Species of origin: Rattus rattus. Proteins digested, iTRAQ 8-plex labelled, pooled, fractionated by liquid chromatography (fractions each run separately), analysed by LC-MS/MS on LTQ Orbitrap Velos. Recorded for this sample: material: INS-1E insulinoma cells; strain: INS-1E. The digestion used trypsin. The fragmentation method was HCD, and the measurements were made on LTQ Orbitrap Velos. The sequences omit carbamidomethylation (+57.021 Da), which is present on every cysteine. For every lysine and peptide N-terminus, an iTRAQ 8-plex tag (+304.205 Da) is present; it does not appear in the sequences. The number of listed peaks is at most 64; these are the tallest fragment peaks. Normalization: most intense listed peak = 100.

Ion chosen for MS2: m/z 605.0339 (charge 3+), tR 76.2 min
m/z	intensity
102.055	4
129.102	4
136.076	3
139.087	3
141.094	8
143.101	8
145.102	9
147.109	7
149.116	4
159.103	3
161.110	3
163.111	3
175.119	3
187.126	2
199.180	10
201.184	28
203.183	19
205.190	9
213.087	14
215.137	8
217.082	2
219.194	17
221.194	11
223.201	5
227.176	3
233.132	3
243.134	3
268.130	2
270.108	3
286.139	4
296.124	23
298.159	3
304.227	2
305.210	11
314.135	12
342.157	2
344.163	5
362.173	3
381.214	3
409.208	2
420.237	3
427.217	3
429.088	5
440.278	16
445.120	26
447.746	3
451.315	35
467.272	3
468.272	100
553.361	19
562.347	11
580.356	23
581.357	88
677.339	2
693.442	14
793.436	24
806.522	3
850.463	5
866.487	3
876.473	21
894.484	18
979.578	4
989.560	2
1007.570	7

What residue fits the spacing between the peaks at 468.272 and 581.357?
Difference 113.085, in line with leucine or isoleucine (L/I) (residue mass 113.084).

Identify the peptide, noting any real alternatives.
YLPDTLLLEK
Confidence: 99%
Lower-ranked matches: none

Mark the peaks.
102.055	imm E
136.076	imm Y
199.180	int(LL-CO)
213.087	int(PD)
215.137	int(TL)
217.082	int(DT)
227.176	int(LL)
243.134	int(LE)
296.124	int(PDT-H2O)
305.210	cleaved tag
314.135	int(PDT)
427.217	int(LPDT)
440.278	a1
451.315	y1
468.272	b1
553.361	a2
562.347	y2-H2O
580.356	y2
581.357	b2
693.442	y3
793.436	b4
806.522	y4
866.487	a5
876.473	b5-H2O
894.484	b5
979.578	a6
989.560	b6-H2O
1007.570	b6

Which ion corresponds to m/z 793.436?
m/z 793.436 corresponds to b4, i.e. the first 4 residues (YLPD), charge 1+.

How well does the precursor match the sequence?
A theoretical m/z of 605.0359 puts the error at -3.3 ppm.

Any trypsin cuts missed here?
Missed cleavages: none.